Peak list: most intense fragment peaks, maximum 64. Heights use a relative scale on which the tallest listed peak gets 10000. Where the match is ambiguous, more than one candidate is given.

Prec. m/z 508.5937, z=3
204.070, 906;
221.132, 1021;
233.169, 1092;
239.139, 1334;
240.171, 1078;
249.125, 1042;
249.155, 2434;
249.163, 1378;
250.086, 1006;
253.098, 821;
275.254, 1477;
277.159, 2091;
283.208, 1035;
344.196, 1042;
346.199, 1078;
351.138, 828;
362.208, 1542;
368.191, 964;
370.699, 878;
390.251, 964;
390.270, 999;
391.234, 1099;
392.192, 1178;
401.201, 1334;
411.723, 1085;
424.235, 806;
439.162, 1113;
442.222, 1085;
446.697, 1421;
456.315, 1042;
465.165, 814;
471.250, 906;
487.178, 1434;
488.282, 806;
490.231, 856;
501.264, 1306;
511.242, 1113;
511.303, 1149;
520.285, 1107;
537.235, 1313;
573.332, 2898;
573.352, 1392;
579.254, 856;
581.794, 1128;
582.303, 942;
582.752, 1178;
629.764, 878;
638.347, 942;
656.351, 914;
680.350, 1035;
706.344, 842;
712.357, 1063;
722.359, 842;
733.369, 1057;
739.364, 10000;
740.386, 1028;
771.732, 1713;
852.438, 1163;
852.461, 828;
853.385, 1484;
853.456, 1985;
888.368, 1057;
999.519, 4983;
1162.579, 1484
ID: FTLYFLGYEDKK (confidence 0.90)
PTMs: none
Chemical formula: C75H106N14O20
Calculated monoisotopic mass: 1522.7708 Da
Explained intensity: 30%
Backbone bonds with an ion: 5 of 11
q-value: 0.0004
Order not shown by the fragments: F1-T2, G7-K12
Fragment assignments: a2 = 221.132, b2 = 249.125, b3-H2O = 344.196, b3 = 362.208, internal GYED = 465.165, y4-H2O = 501.264, y9++ = 581.794, y11-NH3++ = 680.350, y6 = 739.364, y7 = 852.438, y8 = 999.519, y9 = 1162.579

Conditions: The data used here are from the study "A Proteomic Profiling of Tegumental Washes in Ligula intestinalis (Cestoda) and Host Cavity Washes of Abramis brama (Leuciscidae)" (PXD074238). Washes in PBS with protease inhibitors; SDS lysis, TCEP reduction, chloroacetamide alkylation, S-Trap trypsin digestion; nano-LC on Aurora C18 column, 70-min gradient; timsTOF Pro positive-mode DDA-PASEF. Sample conditions: extract: PBS wash with protease inhibitors. The sample was digested using trypsin. Measured on timsTOF Pro.